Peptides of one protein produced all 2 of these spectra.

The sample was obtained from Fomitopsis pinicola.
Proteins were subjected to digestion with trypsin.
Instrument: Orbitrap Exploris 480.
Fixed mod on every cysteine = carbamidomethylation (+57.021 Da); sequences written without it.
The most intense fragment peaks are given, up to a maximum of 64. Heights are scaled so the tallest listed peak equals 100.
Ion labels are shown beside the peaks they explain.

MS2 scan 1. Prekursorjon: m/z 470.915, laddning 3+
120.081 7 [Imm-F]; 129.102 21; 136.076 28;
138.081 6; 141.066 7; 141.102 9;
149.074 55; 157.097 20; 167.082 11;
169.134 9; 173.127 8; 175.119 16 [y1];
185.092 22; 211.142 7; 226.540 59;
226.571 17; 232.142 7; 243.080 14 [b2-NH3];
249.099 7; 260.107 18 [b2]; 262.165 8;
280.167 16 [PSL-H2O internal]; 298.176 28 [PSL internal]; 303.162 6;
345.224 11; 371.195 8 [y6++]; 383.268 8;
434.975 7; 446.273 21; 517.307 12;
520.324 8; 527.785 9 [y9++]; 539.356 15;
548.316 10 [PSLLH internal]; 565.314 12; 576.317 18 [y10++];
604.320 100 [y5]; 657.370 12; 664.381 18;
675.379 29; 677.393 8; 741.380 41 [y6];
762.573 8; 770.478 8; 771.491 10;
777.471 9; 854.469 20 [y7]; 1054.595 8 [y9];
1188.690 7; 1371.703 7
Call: MQPSLLHPFNAR
Probability correct: 0.99

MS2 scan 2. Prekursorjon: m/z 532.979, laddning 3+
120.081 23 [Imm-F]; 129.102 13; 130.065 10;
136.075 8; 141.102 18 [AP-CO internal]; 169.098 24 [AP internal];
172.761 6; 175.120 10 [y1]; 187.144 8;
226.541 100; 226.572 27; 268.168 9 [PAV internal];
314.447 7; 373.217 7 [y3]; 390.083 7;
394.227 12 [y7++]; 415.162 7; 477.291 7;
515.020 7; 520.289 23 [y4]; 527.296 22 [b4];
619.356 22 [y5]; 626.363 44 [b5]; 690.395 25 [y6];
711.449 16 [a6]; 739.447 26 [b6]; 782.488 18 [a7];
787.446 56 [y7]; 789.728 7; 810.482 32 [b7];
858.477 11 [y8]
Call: RLQEVIAPAVFTPR
Probability correct: 0.99

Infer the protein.
Argonaute-like protein (FOMPIDRAFT_1023402, S8ECS4, Fomitopsis schrenkii).

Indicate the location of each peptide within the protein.
RLQEVIAPAVFTPR (110-123), MQPSLLHPFNAR (209-220).

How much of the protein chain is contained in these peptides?
They cover 26 of 916 residues (3%).